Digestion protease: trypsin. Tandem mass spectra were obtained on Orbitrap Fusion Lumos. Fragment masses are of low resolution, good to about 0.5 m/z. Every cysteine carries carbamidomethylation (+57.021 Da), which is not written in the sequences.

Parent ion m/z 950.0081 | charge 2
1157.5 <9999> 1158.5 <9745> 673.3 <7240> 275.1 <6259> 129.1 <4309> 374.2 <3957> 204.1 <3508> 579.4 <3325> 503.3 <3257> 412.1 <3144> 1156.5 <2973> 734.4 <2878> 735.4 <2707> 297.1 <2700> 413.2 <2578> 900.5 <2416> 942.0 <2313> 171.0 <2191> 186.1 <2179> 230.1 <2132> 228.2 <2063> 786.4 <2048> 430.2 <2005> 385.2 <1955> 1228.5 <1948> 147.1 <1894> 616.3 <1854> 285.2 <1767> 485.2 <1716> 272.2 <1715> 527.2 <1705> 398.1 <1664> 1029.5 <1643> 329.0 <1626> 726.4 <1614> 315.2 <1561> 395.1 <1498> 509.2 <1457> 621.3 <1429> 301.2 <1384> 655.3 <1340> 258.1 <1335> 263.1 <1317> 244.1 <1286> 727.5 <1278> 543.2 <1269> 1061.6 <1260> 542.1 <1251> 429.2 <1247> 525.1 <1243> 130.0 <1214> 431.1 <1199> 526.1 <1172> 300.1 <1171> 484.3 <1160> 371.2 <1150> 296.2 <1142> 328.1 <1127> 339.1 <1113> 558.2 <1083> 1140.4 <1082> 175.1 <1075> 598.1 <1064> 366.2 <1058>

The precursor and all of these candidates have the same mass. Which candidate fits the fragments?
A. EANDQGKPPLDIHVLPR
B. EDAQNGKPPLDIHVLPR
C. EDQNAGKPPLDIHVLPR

Chosen: A (EANDQGKPPLDIHVLPR). b and y ions that find a matching peak: 12 for A, 9 for B and 9 for C.

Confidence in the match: 99%
Ions assigned: 175.1 y1 | 272.2 y2 | 385.2 y3 | 484.3 y4 | 621.3 y5 | 734.4 y6 | 1156.5 y10 | 315.2 b3 | 430.2 b4 | 558.2 b5 | 297.1 b3-H2O | 412.1 b4-H2O | 598.1 b6-NH3 | 726.4 b7-NH3 or y13-H2O^2